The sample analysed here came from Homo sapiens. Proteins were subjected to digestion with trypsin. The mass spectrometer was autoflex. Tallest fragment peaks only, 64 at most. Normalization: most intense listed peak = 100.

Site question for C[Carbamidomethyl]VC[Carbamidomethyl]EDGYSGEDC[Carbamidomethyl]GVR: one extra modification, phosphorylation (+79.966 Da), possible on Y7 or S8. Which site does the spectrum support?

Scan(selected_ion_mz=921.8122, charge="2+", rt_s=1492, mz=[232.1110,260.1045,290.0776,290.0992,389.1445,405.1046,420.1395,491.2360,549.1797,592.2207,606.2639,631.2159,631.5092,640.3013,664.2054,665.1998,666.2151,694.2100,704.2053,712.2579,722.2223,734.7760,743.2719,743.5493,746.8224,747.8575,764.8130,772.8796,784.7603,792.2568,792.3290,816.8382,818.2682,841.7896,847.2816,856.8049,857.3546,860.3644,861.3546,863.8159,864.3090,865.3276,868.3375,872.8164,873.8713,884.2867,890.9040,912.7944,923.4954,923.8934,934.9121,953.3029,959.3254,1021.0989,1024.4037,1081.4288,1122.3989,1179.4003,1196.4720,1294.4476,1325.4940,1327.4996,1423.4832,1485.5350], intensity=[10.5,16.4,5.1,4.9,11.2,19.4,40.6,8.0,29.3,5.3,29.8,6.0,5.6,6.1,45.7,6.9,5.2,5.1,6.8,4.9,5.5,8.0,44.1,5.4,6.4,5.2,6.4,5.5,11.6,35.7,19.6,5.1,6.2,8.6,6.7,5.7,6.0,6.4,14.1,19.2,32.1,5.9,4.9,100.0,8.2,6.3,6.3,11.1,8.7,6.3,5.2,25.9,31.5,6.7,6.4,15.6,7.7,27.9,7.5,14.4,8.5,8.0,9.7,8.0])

C[Carbamidomethyl]VC[Carbamidomethyl]EDGYS[Phospho]GEDC[Carbamidomethyl]GVR, modified at S8. ion(s): b7 at 884.2867 and y8 at 959.3254 | fits: S8 | does not fit: Y7.

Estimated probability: 99%
Assigned peaks:
232.1110: a2
260.1045: b2
290.0776: C[Carbamidomethyl]E internal
405.1046: C[Carbamidomethyl]ED internal
420.1395: b3
491.2360: y4
549.1797: b4
606.2639: y5
664.2054: b5
712.2579: y12^2+
743.2719: y13-98^2+
792.2568: y13^2+
792.3290: y7
841.7896: y14^2+
861.3546: y8-98
872.8164: parent-98^2+
884.2867: b7
912.7944: parent-18^2+
953.3029: b8-98
959.3254: y8
1024.4037: y9-98
1081.4288: y10-98
1122.3989: y9
1179.4003: y10
1196.4720: y11-98
1294.4476: y11
1325.4940: y12-98
1423.4832: y12
1485.5350: y13-98